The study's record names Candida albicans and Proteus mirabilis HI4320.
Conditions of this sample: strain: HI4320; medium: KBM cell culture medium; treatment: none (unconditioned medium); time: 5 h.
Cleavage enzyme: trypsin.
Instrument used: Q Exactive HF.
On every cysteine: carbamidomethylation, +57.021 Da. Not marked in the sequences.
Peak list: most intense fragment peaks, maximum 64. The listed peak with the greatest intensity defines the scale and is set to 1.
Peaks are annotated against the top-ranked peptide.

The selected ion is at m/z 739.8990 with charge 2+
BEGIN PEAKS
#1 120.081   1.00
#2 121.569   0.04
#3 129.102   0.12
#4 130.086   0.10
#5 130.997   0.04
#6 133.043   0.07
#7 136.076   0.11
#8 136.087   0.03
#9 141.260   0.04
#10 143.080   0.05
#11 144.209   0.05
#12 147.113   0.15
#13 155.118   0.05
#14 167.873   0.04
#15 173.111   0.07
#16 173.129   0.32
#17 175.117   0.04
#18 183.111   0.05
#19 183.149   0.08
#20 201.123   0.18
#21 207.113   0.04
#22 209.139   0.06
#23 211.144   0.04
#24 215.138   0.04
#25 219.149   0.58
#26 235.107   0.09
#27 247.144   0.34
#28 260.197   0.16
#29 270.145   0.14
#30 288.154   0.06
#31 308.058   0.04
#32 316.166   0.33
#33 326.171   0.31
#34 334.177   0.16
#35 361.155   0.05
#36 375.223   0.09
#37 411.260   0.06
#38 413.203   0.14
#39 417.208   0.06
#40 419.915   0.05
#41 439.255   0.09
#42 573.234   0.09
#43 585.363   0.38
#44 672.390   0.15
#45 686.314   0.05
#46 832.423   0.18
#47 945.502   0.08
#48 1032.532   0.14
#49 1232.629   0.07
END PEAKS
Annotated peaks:
ion	m/z
y1 +K	147.113
y2 +I	260.197
y3 +D	375.223
y5 +PL	585.363
y6 +S	672.390
y7 +C	832.423
y8 +I	945.502
y9 +S	1032.532
b2 +VF	247.144
b3 +S	334.177
y1-H2O	129.102
y1-NH3	130.086
b3-H2O	316.166
a2	219.149
SL-CO internal	173.129
SL-H2O internal	183.111
PL-CO internal	183.149
SL internal	201.123
FS-CO internal	207.113
PL internal	211.144
FS internal	235.107
SLS-H2O internal	270.145
SLS internal	288.154
PLD internal	326.171
SIC internal	361.155
SPLD internal	413.203
PLDI internal	439.255
imm. F	120.081
imm. C(cam)	133.043
Assignment: VFSLSICSPLDIK
Confidence: near certain, 99%
Modifications: only the fixed ones; Formula: C67H111N15O20S; Intensity explained: 84%; Cleavages seen: 10 of 12; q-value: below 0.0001; From protein: LysR-family transcriptional regulator (leuO, B4F123); Observed mass: 1477.783 Da